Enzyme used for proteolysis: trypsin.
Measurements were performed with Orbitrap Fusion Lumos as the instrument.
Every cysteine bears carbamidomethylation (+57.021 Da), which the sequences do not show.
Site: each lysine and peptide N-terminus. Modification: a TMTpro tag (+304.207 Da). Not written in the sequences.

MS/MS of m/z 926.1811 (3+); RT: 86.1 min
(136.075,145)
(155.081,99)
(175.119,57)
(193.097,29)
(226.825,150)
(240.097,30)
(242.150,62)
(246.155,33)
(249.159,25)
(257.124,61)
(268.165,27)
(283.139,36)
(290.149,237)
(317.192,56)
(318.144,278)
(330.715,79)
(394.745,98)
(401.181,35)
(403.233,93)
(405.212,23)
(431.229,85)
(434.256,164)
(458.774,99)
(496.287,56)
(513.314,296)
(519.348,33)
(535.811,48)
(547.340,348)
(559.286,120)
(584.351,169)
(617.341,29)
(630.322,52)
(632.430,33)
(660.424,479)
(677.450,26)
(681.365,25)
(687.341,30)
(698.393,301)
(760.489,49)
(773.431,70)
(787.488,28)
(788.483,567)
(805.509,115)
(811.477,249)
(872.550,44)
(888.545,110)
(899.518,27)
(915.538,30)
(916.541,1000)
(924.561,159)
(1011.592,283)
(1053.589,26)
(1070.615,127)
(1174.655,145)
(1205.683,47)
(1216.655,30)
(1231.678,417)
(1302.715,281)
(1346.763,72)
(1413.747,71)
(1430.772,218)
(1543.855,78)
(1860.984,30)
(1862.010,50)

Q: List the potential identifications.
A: ELLQQPGYIQAGYSLLNAPVAAR
Assignment confidence: 0.99

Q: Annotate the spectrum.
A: 136.075: immonium Y, 155.081: internal PG, 175.119: y1, 242.150: internal LQ, 246.155: y2, 257.124: internal QQ, 268.165: internal APV, 283.139: internal QPG, 317.192: y3, 318.144: internal PGY, 405.212: internal YIQ, 431.229: internal PGYI, 434.256: b1, 496.287: y5-NH3, 513.314: y5, 519.348: a2, 547.340: b2, 559.286: internal PGYIQ, 584.351: y6, 630.322: internal PGYIQA, 632.430: a3, 660.424: b3, 681.365: y7-NH3, 698.393: y7, 760.489: a4, 788.483: b4, 811.477: y8, 888.545: a5, 899.518: b5-NH3, 916.541: b5, 924.561: y9, 1011.592: y10, 1053.589: b7-NH3, 1070.615: b7, 1174.655: y11, 1216.655: b8-NH3, 1231.678: y12, 1302.715: y13, 1346.763: b9, 1413.747: y14-NH3, 1430.772: y14, 1543.855: y15, 1860.984: y18

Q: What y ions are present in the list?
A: y1, y2, y3, y5, y6, y7, y8, y9, y10, y11, y12, y13, y14, y15 and y18.

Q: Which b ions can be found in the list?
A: b1, b2, b3, b4, b5, b7 and b9.

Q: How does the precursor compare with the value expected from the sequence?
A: We calculate m/z 926.1821, so the error is -1.1 ppm.

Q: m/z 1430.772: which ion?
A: Assignment for m/z 1430.772: y14, i.e. the last 14 residues (QAGYSLLNAPVAAR), charge 1+.